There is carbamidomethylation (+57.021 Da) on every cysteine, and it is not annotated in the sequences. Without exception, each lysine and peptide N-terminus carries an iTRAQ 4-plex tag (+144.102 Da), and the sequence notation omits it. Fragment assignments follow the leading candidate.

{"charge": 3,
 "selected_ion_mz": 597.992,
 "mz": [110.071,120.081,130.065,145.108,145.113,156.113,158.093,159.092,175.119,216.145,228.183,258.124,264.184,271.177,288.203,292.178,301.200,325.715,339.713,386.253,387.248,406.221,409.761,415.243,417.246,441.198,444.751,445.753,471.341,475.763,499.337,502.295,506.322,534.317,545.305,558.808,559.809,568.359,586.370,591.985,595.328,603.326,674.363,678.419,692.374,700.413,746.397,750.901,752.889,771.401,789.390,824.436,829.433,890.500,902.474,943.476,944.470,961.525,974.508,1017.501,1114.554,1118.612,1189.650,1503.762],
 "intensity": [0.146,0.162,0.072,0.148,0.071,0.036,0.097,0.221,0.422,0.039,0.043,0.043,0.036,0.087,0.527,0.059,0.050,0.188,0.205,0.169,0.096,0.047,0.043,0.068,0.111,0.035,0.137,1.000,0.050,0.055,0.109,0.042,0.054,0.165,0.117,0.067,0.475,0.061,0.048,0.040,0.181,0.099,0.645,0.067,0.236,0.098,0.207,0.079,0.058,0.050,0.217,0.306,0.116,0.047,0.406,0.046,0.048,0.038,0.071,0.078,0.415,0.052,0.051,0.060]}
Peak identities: 175.119 [y1 +R] | 288.203 [y2 +L] | 417.246 [y3 +E] | 603.326 [y4 +W] | 674.363 [y5 +A] | 789.390 [y6 +D] | 902.474 [y7 +I] | 1017.501 [y8 +D] | 1114.554 [y9 +P] | 750.901 [y11(2+) +NK] | 292.178 [b1 +F] | 406.221 [b2 +N] | 678.419 [b3 +K] | 339.713 [b3(2+)] | 890.500 [b5 +PD] | 445.753 [b5(2+)] | 502.295 [b6(2+) +I] | 1118.612 [b7 +D] | 559.809 [b7(2+)] | 1189.650 [b8 +A] | 595.328 [b8(2+)] | 752.889 [b10(2+) +WE] | 158.093 [y1-17] | 271.177 [y2-17] | 264.184 [a1] | 591.985 [p-18(3+)] | 258.124 [int. AW] | 387.248 [int. NK] | 441.198 [int. PDID] | 120.081 [immonium F] | 159.092 [immonium W] | 145.108 [whole tag]
Match: FNKPDIDAWELR, almost certain, 99%
Theoretical neutral mass: 1790.9559 Da | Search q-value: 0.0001 | Protein match: Cytochrome c oxidase subunit 5A, mitochondrial (Cox5a, P12787) | Taxon: Mus musculus | Neutral mass: 1790.954 Da | Order taken from the database: none

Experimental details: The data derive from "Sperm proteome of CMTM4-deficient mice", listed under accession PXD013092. The sample comes from Mus musculus. Recorded for this sample: material: sperm; itraq mix: Cmtm4 knockout and wild type. Proteolysis: trypsin. Spectra were acquired on Q Exactive.